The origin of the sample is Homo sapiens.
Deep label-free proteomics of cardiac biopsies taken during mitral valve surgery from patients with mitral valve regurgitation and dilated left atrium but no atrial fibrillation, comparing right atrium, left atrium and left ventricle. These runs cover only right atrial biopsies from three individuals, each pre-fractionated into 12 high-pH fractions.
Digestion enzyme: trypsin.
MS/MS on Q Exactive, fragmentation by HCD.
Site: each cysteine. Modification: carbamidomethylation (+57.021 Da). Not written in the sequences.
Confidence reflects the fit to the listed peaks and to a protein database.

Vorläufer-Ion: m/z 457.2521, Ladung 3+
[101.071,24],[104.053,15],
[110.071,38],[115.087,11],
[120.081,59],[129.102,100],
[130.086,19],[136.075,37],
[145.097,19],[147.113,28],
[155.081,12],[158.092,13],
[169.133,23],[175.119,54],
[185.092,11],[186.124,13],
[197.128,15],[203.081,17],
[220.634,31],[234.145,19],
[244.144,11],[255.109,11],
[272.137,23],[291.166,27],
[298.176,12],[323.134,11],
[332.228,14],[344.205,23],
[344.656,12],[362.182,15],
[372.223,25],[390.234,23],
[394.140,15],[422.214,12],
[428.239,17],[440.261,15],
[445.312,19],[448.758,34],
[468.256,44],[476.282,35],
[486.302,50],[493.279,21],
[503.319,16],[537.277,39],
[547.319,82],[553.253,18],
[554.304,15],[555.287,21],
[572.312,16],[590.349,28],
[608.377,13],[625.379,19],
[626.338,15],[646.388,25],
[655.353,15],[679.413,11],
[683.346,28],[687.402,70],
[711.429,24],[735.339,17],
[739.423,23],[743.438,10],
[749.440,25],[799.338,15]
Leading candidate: DRPVSQPSLVGSK 99%
Modified residues: none
Precursor mass error: -1.2 ppm
Bonds covered: 10 of 12
Protein: Serine/threonine-protein kinase WNK1 (WNK1, Q9H4A3)
Residues: 163-175
Taxon: Homo sapiens
Fragment assignments: imm Q (101.071) | y1-18 (129.102) | y1-17 (130.086) | y1 (147.113) | y2 (234.145) | b2-17 (255.109) | b2 (272.137) | y3 (291.166) | internal-PSL (298.176) | y7^2 (344.205) | y4-18 (372.223) | y4 (390.234) | a4 (440.261) | b4 (468.256) | y5 (503.319) | b5-18 (537.277) | b5 (555.287) | y6 (590.349) | a6 (655.353) | b6 (683.346) | y7 (687.402)
Probably mixed in: GGGPVATLSR (2+), giving y1 (175.119) | y4 (476.282) | y5 (547.319) | y6 (646.388) | y7 (743.438)